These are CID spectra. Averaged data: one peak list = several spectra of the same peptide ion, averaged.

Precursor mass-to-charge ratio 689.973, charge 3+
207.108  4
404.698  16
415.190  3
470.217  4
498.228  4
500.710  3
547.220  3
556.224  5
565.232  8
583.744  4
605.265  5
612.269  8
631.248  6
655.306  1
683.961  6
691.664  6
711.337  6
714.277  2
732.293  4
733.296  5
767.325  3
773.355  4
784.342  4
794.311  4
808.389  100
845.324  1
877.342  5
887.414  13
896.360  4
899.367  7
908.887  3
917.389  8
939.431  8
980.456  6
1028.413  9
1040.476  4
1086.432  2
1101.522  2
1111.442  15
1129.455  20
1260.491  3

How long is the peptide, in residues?
Number of residues: 17.

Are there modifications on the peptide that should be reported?
None to report.

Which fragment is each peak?
207.11 a2
404.70 y7++
470.22 y8++
498.23 y4
556.22 b9-H2O++
565.23 b9++
605.27 internal PVNMY
612.27 y5
655.31 b5
683.96 precursor-H2O+++
711.34 y6
767.33 b6-NH3
784.34 b6
808.39 y7
899.37 b7
908.89 y15-NH3++
917.39 y15++
939.43 y8
1028.41 b8
1040.48 y9
1111.44 b9-H2O
1129.46 b9
1260.49 b10

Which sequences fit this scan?
SFYKEEDETMPVNMYGK
Chance of being right: 99%

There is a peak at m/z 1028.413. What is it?
m/z 1028.413, ion b8, the first 8 residues (SFYKEEDE), charge 1+.

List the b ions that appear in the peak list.
b5, b6, b7, b8, b9 and b10.

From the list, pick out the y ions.
y4, y5, y6, y7, y8, y9 and y15.